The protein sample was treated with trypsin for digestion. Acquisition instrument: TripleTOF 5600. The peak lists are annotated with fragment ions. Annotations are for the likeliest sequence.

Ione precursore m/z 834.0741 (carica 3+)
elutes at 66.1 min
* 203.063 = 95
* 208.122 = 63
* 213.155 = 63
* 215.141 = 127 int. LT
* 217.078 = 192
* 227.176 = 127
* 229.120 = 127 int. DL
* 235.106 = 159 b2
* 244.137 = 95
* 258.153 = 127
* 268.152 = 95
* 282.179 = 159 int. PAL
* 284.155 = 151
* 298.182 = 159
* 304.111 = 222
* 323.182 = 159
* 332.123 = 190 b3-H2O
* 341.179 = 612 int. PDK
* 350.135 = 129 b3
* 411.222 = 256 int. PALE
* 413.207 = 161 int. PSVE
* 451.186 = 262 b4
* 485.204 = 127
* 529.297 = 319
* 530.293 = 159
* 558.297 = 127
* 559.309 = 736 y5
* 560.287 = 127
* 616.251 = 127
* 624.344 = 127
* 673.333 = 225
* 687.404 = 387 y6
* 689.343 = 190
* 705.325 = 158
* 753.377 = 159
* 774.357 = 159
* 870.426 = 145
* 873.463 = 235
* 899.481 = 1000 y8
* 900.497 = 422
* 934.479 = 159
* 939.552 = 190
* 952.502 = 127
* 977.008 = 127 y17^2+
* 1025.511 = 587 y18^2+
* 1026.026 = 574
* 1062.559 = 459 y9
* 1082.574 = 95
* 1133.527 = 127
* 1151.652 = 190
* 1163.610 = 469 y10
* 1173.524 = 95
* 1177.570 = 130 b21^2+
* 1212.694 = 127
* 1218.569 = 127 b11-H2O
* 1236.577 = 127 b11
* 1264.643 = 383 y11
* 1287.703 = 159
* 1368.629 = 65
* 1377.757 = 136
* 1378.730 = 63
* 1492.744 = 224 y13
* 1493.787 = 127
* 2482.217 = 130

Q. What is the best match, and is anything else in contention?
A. FSDTPALEFDLTTYPDKPSVEK 0.99

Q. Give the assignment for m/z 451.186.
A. What appears at m/z 451.186 is b4, namely the first 4 residues (FSDT), charge 1+.

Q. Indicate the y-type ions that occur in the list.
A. y5, y6, y8, y9, y10, y11, y13, y17 and y18.

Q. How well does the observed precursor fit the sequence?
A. The mass error is -2.1 ppm, as the calculated m/z is 834.0758.